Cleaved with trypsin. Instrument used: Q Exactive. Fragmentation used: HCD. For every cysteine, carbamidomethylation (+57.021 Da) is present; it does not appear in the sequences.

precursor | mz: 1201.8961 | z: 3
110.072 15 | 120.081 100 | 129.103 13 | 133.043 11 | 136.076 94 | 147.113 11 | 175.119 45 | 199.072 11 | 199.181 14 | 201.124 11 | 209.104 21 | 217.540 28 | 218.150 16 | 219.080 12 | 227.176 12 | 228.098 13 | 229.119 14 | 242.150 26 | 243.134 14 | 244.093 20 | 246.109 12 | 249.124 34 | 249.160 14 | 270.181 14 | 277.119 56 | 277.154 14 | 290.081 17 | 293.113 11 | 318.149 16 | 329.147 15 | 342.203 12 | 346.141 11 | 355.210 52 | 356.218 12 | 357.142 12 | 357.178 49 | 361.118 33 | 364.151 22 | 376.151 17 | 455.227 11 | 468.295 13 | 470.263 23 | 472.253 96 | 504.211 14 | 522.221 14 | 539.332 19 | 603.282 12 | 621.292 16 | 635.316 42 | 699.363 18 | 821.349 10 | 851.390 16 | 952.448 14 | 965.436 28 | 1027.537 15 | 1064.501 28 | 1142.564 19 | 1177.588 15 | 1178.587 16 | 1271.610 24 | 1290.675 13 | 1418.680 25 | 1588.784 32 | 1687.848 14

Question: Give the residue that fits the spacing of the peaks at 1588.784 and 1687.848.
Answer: That is a gap of 99.064, so it matches valine (V) (residue mass 99.068).

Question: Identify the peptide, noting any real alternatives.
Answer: FQ(deam)SSAVM(ox)ALQEACEAYLVGLFEDTNLCAIHAK
Certainty: 95%

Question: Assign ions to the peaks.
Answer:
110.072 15 [Imm-H] | 120.081 100 [Imm-F] | 129.103 13 [y1-H2O+] | 133.043 11 [Imm-C(cam)] | 136.076 94 [Imm-Y] | 147.113 11 [y1+] | 175.119 45 [unassigned] | 199.072 11 [unassigned] | 199.181 14 [unassigned] | 201.124 11 [y2-NH3+] | 209.104 21 [HA internal] | 217.540 28 [unassigned] | 218.150 16 [y2+] | 219.080 12 [M(ox)A internal] | 227.176 12 [unassigned] | 228.098 13 [SSA-H2O internal] | 229.119 14 [unassigned] | 242.150 26 [LQ internal] | 243.134 14 [unassigned] | 244.093 20 [unassigned] | 246.109 12 [SSA internal] | 249.124 34 [a2+] | 249.160 14 [YL-CO internal] | 270.181 14 [LVG internal] | 277.119 56 [b2+] | 277.154 14 [YL internal] | 290.081 17 [CE internal] | 293.113 11 [unassigned] | 318.149 16 [AVM(ox) internal] | 329.147 15 [QEA internal] | 342.203 12 [unassigned] | 346.141 11 [b3-H2O+] | 355.210 52 [y3+] | 356.218 12 [unassigned] | 357.142 12 [unassigned] | 357.178 49 [unassigned] | 361.118 33 [EAC internal] | 364.151 22 [b3+] | 376.151 17 [unassigned] | 455.227 11 [unassigned] | 468.295 13 [y4+] | 470.263 23 [unassigned] | 472.253 96 [unassigned] | 504.211 14 [b5-H2O+] | 522.221 14 [b5+] | 539.332 19 [y5+] | 603.282 12 [b6-H2O+] | 621.292 16 [b6+] | 635.316 42 [unassigned] | 699.363 18 [y6+] | 821.349 10 [b8-H2O+] | 851.390 16 [unassigned] | 952.448 14 [b9+] | 965.436 28 [unassigned] | 1027.537 15 [y9+] | 1064.501 28 [unassigned] | 1142.564 19 [y10+] | 1177.588 15 [unassigned] | 1178.587 16 [unassigned] | 1271.610 24 [y11+] | 1290.675 13 [unassigned] | 1418.680 25 [y12+] | 1588.784 32 [y14+] | 1687.848 14 [y15+]